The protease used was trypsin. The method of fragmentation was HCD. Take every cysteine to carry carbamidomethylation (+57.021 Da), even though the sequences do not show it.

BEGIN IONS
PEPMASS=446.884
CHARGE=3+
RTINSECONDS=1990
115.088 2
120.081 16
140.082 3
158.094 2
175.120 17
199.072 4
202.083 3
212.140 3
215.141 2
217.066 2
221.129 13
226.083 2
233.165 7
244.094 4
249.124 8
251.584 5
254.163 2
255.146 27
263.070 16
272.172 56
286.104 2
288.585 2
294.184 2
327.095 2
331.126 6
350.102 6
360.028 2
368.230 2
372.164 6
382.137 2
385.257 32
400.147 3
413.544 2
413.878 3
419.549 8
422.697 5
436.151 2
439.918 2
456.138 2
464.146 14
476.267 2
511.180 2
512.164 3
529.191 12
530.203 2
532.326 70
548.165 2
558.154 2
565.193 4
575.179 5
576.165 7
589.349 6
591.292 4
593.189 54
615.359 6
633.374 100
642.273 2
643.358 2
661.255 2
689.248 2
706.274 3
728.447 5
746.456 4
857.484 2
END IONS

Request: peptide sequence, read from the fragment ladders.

The precursor at m/z 446.884, charge 3+, has a neutral mass of 1337.630 Da.

y series | from C-terminus | start H2O + H+ (19.018):
y1 175.120: +156.102 = R
y2 272.172: +97.052 = P
y3 385.257: +113.085 = L/I
y4 532.326: +147.069 = F
y5 633.374: +101.048 = T
y6 746.456: +113.082 = L/I
Intact peptide (MH+) less the final y ion: 592.18 = a gap of unknown composition

The b series goes from the N-terminus, and its starting value is a proton (1.007):
b2 263.070: +262.063 = a mass that would fit D + M(+15.99), or M + M
b3 350.102: +87.032 = S
b4 464.146: +114.044 = N
b5 593.189: +129.043 = E
b6 706.274: +113.085 = L/I

These singly charged ions give only part of the sequence: [262.063 Da]SNELTFLPR. Any L could be I.

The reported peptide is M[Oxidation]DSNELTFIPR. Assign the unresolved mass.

262.063 Da is M[Oxidation]D, whose residues add up to 262.062.
Calculated mass 1337.629 Da; observed 1337.630 Da.

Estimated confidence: 0.99
Ion assignments: 120.081 is immonium F; 158.094 is y1-NH3; 175.120 is y1; 199.072 is b2-CH4SO; 202.083 is int(SN); 215.141 is int(LT); 221.129 is int(TF-CO); 226.083 is int(NE-H2O); 244.094 is int(NE); 249.124 is int(TF); 254.163 is y2-H2O; 255.146 is y2-NH3; 263.070 is b2; 272.172 is y2; 286.104 is b3-CH4SO; 331.126 is int(SNE); 350.102 is b3; 368.230 is y3-NH3; 385.257 is y3; 400.147 is b4-CH4SO; 436.151 is a4; 464.146 is b4; 529.191 is b5-CH4SO; 532.326 is y4; 565.193 is a5; 575.179 is b5-H2O; 576.165 is b5-NH3; 593.189 is b5; 615.359 is y5-H2O; 633.374 is y5; 642.273 is b6-CH4SO; 689.248 is b6-NH3; 706.274 is b6; 728.447 is y6-H2O; 746.456 is y6; 857.484 is y7-H2O